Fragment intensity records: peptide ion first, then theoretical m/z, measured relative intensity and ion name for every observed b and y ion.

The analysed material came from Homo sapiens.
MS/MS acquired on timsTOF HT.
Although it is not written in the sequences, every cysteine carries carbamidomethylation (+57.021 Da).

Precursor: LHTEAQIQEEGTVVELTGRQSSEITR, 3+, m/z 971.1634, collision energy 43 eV
- 251.1503;51 [b2]
- 352.1979;69 [b3]
- 481.2405;52 [b4]
- 680.3362;58 [b6]
- 688.8600;100 [y12(2+)]
- 793.4203;45 [b7]
- 931.4843;52 [y17(2+)]
- 1060.0349;64 [y19(2+)]
- 1116.5769;31 [y20(2+)]
- 1179.5641;37 [b10]
- 1216.1248;82 [y22(2+)]
- 1331.1699;72 [y24(2+)]

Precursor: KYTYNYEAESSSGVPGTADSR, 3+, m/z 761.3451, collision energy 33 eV
- 352.1721;44 [y7(2+)]
- 377.1779;28 [y3]
- 393.2133;28 [b3]
- 448.2150;50 [y4]
- 517.2349;39 [b8(2+)]
- 549.2627;22 [y5]
- 581.7562;67 [b9(2+)]
- 606.2842;38 [y6]
- 660.8049;20 [y14(2+)]
- 668.7882;60 [b11(2+)]
- 670.3195;44 [b5]
- 703.3369;100 [y7]
- 712.3043;44 [b12(2+)]
- 740.8150;32 [b13(2+)]
- 802.4053;18 [y8]
- 833.3828;20 [b6]
- 859.4268;34 [y9]
- 945.4110;32 [y18(2+)]
- 946.4589;34 [y10]
- 962.4254;27 [b7]
- 1033.4625;39 [b8]
- 1033.4908;29 [y11]
- 1162.5051;50 [b9]
- 1336.5692;27 [b11]
- 1579.6910;25 [b14]

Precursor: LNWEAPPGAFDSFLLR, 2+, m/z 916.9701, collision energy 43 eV
- 414.2136;51 [b3]
- 543.2562;100 [b4]
- 614.2933;80 [b5]
- 635.3875;93 [y5]
- 711.3461;36 [b6]
- 808.3988;36 [b7]
- 897.4828;40 [y7]
- 936.4574;79 [b9]
- 968.5200;53 [y8]
- 1122.5942;69 [y10]
- 1219.6470;57 [y11]
- 1290.6841;70 [y12]
- 1419.7267;24 [y13]
- 1605.8060;25 [y14]

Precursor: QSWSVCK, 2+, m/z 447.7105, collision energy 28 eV
- 307.1435;27 [y2]
- 406.2119;31 [y3]
- 493.2439;100 [y4]
- 679.3232;24 [y5]
- 766.3552;20 [y6]

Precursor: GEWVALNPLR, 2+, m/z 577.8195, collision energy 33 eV
- 373.1506;26 [b3]
- 385.2558;59 [y3]
- 499.2987;100 [y4]
- 612.3828;82 [y5]
- 656.3402;19 [b6]
- 683.4199;82 [y6]
- 782.4883;34 [y7]
- 968.5676;34 [y8]